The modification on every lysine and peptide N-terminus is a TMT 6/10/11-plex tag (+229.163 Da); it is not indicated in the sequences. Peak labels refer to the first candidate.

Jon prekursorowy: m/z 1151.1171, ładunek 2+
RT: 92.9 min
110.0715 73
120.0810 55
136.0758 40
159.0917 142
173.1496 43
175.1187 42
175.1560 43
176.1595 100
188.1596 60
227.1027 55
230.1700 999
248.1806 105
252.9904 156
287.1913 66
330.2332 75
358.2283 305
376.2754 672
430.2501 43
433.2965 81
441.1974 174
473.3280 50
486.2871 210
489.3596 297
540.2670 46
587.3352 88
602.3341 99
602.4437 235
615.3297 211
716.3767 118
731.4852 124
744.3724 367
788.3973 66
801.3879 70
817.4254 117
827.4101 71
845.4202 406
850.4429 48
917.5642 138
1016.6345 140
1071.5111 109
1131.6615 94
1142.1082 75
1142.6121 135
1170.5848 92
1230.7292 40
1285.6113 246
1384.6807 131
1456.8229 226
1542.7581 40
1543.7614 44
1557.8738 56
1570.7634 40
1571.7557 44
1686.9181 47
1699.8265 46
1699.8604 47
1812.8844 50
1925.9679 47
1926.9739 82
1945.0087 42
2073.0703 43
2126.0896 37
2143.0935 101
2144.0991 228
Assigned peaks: y(1) +K (376.2754); y(2) +L (489.3596); y(3) +L (602.4437); y(4) +E (731.4852); y(5) +W (917.5642); y(6) +V (1016.6345); y(7) +D (1131.6615); y(8) +V (1230.7292); y(10) +PE (1456.8229); y(11) +T (1557.8738); y(12) +E (1686.9181); b(1) +Q (358.2283); b(2) +Q (486.2871); b(3) +E (615.3297); b(4) +E (744.3724); b(5) +T (845.4202); b(7) +PE (1071.5111); b(8) +V (1170.5848); b(9) +D (1285.6113); b(10) +V (1384.6807); b(11) +W (1570.7634); b(13) +EL (1812.8844); b(14) +L (1925.9679); y(14)-NH3 (1926.9739); b(5)-H2O (827.4101); a(1) (330.2332); a(3) (587.3352); a(4) (716.3767); a(5) (817.4254); a(11) (1542.7581); p-H2O 2+ (1142.1082); p-NH3 2+ (1142.6121); internal-PE (227.1027); internal-PEVD (441.1974); internal-PEVDV (540.2670); immonium W (159.0917); cleaved tag (230.1700); a(11) isotope (1543.7614); b(11) isotope (1571.7557)
Assignment: QQEETPEVDVWELLK
Est. probability: 0.99
Mods: only the fixed ones
Molecular formula: C98[13C]8H167N21[15N]2O33
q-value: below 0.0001
Protein: Myosin-binding protein C, slow-type (MYBPC1, A0A3Q2L3W6)
Residues: 238-252
Protein's organism: Equus caballus
Precursor neutral mass: 2300.220 Da
Residues the ladder does not order: P6-E7

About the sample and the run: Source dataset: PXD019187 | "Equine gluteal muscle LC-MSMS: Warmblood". Sample source (organism): Equus caballus. Sample conditions: strain: Warmblood; material: gluteus medius muscle; mixed groups: myofibrillar myopathy and control horses in one TMT10 set; extract: RIPA buffer protein extract, tryptic peptides. Protein digestion was performed with trypsin. Instrument for these spectra: Q Exactive HF.